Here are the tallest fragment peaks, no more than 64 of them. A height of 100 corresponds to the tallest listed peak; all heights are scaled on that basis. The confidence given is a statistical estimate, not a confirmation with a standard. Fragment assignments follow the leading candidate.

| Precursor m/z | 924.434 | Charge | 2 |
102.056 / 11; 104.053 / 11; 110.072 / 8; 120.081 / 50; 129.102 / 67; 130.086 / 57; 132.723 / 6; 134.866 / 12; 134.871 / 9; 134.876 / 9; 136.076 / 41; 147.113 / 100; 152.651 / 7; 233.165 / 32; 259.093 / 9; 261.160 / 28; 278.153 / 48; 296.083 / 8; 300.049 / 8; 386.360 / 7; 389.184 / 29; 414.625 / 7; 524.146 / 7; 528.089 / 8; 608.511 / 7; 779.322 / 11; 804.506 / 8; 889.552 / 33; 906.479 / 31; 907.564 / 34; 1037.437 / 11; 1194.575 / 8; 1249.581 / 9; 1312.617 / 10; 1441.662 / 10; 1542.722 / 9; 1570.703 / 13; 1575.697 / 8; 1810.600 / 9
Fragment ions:
m/z 147.113: y1 +K
m/z 278.153: y2 +M
m/z 779.322: y6
m/z 261.160: b2 +FI
m/z 906.479: b7
m/z 1312.617: b10 +YNE
m/z 1441.662: b11 +E
m/z 1570.703: b12 +E
m/z 129.102: y1-H2O
m/z 130.086: y1-NH3
m/z 389.184: y3-H2O
m/z 233.165: a2
m/z 1542.722: a12
m/z 259.093: int. EE
m/z 102.056: imm E
m/z 104.053: imm M
m/z 120.081: imm F
m/z 136.076: imm Y
ID: FIVRDFQYNEEEMK
Conf.: 99%
Competing matches: nothing close
Theoretical neutral mass: 1846.8560 Da; Bond coverage: 7 of 13; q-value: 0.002; Residues the ladder does not order: F1-I2, V3-Q7, N9-E10

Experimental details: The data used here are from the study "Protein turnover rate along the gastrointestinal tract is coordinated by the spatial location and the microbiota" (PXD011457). Sampled organism(s): Mus musculus. Sample conditions: treatment: germ-free. The proteins were cleaved with trypsin. The experiment used HCD for fragmentation.